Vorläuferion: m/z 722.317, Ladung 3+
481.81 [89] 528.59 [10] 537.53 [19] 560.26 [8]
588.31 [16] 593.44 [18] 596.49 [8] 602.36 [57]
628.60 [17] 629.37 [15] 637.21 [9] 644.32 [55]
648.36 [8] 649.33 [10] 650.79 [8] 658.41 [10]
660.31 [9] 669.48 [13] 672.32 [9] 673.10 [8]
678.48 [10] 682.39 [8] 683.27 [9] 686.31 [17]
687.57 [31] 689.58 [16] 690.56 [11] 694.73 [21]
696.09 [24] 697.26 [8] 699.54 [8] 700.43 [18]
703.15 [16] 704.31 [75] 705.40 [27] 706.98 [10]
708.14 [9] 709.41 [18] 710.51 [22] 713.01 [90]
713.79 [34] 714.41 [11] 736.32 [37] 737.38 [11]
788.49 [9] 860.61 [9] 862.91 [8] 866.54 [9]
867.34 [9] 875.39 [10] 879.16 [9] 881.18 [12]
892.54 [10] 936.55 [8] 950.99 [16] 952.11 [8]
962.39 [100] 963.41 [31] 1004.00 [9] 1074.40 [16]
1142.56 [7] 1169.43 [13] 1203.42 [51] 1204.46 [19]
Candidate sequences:
#1 SAEEDKDEGLEPEPAYEEK - almost certain
Elemental formula: C91H137N21O40; Calculated monoisotopic mass: 2163.9332 Da; Cleavages seen: 8 of 18; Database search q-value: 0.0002; Measured neutral mass: 2163.929 Da; Residues whose order the peaks leave open: S1-A2, E3-K6, E8-L10, P14-Y16, E17-K19
Identified fragments: 602.36: b11++ | 650.79: b12++ | 660.31: b6+ | 696.09: y12++ | 736.32: y6+ | 737.38: y6+ M+1 | 881.18: b16++ | 936.55: b17-H2O++ | 962.39: y8+ | 963.41: y8+ M+1 | 1004.00: y17++ | 1074.40: b10+ | 1203.42: b11+

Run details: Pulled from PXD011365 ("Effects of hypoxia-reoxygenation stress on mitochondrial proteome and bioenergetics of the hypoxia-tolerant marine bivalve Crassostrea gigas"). The sample was taken from Magallana gigas. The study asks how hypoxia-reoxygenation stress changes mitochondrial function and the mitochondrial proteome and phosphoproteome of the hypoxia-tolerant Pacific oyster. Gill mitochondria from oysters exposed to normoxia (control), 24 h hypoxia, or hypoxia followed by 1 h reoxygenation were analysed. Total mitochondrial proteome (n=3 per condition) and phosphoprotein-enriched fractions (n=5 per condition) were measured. Sample details: material: gill mitochondria; extract: phosphoprotein-enriched mitochondrial proteins. Proteins were subjected to digestion with trypsin. Expect fragment mass errors of up to 0.5 m/z.